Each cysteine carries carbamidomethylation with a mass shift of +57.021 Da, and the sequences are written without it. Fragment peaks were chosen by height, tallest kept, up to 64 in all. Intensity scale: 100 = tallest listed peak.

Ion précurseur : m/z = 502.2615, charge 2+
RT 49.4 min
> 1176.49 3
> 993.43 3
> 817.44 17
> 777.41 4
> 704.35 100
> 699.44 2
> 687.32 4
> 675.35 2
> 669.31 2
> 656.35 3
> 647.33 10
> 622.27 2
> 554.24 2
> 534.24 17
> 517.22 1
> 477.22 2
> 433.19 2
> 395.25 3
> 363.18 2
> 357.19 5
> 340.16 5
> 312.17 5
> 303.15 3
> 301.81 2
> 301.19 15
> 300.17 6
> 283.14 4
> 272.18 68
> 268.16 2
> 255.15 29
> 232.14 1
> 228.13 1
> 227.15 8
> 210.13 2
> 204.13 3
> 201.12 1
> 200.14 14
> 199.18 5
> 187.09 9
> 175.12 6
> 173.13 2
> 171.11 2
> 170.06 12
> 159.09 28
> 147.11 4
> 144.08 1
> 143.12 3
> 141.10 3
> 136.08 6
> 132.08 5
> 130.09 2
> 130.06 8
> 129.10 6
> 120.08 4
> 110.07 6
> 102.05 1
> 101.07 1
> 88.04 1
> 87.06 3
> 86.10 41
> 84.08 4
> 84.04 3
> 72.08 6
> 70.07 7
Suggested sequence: WIGLGNMGR, 0.99
Formula: C44H70N14O11S
Monoisotopic mass: 1002.5069 Da
Backbone bonds with an ion: 8 of 8
Source protein: Uncharacterized protein (SMACR_00871, A0A8S9A7H8)
Position in protein: 7-15
Species: Sordaria macrospora
Observed mass: 1002.508 Da
Peptide ends: one end was not made by the enzyme
Order taken from the database: none
What each peak is:
> 1176.49 3 <none>
> 993.43 3 <none>
> 817.44 17 <y8>
> 777.41 4 <none>
> 704.35 100 <y7>
> 699.44 2 <none>
> 687.32 4 <y7-NH3>
> 675.35 2 <none>
> 669.31 2 <none>
> 656.35 3 <none>
> 647.33 10 <y6>
> 622.27 2 <none>
> 554.24 2 <none>
> 534.24 17 <y5>
> 517.22 1 <y5-NH3>
> 477.22 2 <y4>
> 433.19 2 <none>
> 395.25 3 <none>
> 363.18 2 <y3>
> 357.19 5 <b3>
> 340.16 5 <none>
> 312.17 5 <none>
> 303.15 3 <none>
> 301.81 2 <none>
> 301.19 15 <none>
> 300.17 6 <b2>
> 283.14 4 <none>
> 272.18 68 <a2>
> 268.16 2 <none>
> 255.15 29 <none>
> 232.14 1 <y2>
> 228.13 1 <internal GLG>
> 227.15 8 <none>
> 210.13 2 <none>
> 204.13 3 <none>
> 201.12 1 <none>
> 200.14 14 <none>
> 199.18 5 <none>
> 187.09 9 <none>
> 175.12 6 <y1>
> 173.13 2 <none>
> 171.11 2 <internal IG>
> 170.06 12 <none>
> 159.09 28 <immonium W>
> 147.11 4 <none>
> 144.08 1 <none>
> 143.12 3 <internal IG-CO>
> 141.10 3 <none>
> 136.08 6 <none>
> 132.08 5 <none>
> 130.09 2 <none>
> 130.06 8 <none>
> 129.10 6 <none>
> 120.08 4 <none>
> 110.07 6 <none>
> 102.05 1 <none>
> 101.07 1 <none>
> 88.04 1 <none>
> 87.06 3 <immonium N>
> 86.10 41 <immonium L/I>
> 84.08 4 <none>
> 84.04 3 <none>
> 72.08 6 <none>
> 70.07 7 <none>

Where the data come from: This sample is of Sordaria macrospora origin. Conditions of this sample: strain: R19027 (wild type); genotype: wild type; genome: PRJNA391581; material: mycelium; time: 7 days; medium: BMM liquid medium; method: trypsin digestion, pH 8. The enzyme used for digestion was trypsin.